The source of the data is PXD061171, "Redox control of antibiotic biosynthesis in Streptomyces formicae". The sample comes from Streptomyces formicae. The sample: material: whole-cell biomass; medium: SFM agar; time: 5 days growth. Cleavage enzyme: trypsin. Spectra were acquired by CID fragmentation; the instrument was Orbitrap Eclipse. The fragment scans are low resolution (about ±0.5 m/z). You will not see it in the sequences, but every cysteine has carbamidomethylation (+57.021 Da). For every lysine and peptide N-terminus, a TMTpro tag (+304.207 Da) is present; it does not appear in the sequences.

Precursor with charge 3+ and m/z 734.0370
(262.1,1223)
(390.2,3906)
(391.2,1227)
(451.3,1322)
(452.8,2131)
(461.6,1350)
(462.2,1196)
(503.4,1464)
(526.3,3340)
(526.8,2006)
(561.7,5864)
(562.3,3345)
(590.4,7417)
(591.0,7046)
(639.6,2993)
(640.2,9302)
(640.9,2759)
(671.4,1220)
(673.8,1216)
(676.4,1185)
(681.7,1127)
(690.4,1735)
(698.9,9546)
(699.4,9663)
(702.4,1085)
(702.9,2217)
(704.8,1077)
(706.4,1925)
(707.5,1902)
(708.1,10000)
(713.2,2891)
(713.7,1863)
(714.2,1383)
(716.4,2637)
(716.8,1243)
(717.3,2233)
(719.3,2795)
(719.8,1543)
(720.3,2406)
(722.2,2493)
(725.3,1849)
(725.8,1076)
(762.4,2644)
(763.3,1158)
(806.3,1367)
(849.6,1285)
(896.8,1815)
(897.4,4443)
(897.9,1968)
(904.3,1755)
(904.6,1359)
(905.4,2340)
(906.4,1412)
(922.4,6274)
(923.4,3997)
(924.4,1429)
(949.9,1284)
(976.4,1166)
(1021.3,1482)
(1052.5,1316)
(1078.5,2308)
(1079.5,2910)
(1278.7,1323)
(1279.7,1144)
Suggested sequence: VDTVGAGFAGVCDGSLSAGR - confident
Mods: only the fixed ones; Chemical formula: C86[13C]7H151N25[15N]2O32S; Calculated monoisotopic mass: 2199.0915 Da; Cleavages seen: 10 of 19; Precursor neutral mass: 2199.089 Da; Order taken from the database: V1-V4, G5-G7, G10-V11, D13-G14, A18-R20
Fragment assignments:
390.2 y4
391.2 y4 isotope
503.4 y5
526.3 b8++
590.4 y6
640.2 b11++
719.3 b4
719.8 b12++
762.4 y8
763.3 y8 isotope
849.6 b15++
904.6 b7
905.4 y9-NH3
906.4 y9-NH3 isotope
922.4 y9
923.4 y9 isotope
949.9 b17++
1078.5 y11
1278.7 b11
1279.7 b11 isotope